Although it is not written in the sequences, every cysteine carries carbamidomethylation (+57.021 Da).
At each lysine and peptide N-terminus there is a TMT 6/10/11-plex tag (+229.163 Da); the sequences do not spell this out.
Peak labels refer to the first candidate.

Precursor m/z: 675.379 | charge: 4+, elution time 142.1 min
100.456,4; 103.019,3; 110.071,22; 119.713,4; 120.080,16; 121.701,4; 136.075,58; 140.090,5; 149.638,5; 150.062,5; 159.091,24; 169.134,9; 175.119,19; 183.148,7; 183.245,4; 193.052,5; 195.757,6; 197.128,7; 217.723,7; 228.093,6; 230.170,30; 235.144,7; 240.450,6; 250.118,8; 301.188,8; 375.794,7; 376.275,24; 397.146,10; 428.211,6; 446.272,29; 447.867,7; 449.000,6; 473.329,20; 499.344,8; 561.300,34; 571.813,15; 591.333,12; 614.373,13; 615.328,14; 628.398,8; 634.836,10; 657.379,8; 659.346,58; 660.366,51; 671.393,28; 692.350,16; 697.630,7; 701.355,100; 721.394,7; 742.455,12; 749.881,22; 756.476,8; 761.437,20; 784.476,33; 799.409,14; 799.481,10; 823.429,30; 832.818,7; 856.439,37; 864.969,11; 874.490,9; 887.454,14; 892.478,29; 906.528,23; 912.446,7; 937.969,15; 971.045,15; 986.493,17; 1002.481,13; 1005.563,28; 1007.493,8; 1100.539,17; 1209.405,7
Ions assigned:
175.119 y1
659.346 y7
887.454 y9
1002.481 y10
864.969 y15^2+
499.344 b3
614.373 b4
671.393 b5
784.476 b6
742.455 b10^2+
799.481 b11^2+
906.528 b13^2+
971.045 b14^2+
428.211 int(VNVD)
628.398 int(GKVN)
159.091 imm W
230.170 tag ion
Shortlist:
- GLVN[+0.9840]GLWGKVNVDEVGGEALGR | 0.99
Calculated monoisotopic mass: 2697.4856 Da | Share of listed intensity explained: 28% | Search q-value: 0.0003 | Source protein: Hemoglobin subunit beta-A/B (HBB, P07412) | Position in protein: 9-30 | Order not shown by the fragments: G1-V3, G8-V10, G16-G21

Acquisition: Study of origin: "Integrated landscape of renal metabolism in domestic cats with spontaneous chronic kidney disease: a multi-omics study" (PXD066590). The sample derives from Felis catus. The peptides result from digestion with trypsin. The experiment used Orbitrap Fusion Lumos as its mass spectrometer.